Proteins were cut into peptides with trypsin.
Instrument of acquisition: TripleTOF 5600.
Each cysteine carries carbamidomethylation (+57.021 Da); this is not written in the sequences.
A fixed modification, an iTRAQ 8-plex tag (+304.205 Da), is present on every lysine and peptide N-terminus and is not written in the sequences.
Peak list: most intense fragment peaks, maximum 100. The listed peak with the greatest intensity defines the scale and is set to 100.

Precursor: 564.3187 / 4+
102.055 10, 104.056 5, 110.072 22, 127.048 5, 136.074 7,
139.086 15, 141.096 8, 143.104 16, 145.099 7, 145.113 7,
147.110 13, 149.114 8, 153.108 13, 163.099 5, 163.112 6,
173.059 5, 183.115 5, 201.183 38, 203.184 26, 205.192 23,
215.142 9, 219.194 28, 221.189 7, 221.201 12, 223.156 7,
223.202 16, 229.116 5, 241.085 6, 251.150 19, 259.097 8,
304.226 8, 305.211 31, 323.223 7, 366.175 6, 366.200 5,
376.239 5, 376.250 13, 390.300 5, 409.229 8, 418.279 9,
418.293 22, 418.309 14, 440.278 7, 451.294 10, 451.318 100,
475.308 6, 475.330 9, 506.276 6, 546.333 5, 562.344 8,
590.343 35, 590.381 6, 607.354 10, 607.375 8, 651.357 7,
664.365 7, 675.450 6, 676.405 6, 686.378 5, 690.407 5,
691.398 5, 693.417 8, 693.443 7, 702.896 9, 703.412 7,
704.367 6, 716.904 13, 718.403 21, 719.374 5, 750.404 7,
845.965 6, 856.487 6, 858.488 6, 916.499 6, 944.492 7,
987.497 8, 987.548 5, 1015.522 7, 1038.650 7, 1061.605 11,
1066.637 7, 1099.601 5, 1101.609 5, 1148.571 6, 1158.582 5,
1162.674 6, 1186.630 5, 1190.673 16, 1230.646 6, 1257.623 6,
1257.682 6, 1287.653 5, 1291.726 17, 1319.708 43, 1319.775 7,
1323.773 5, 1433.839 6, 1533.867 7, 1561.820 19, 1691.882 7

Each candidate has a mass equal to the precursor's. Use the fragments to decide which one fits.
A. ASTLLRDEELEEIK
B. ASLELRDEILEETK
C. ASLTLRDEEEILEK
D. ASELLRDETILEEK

A
Matched b and y ion counts: 9 for A, 2 for B, 7 for C and 4 for D.

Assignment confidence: confident
Marked peaks: 451.318 y1 | 693.443 y3 | 845.965 y11^2 | 376.250 b1 | 1061.605 b7 | 1190.673 b8 | 1319.708 b9 | 716.904 b10^2 | 1561.820 b11 | 676.405 y3-17 | 651.357 b9-18^2 | 1162.674 a8 | 102.055 Imm-E | 305.211 cleaved tag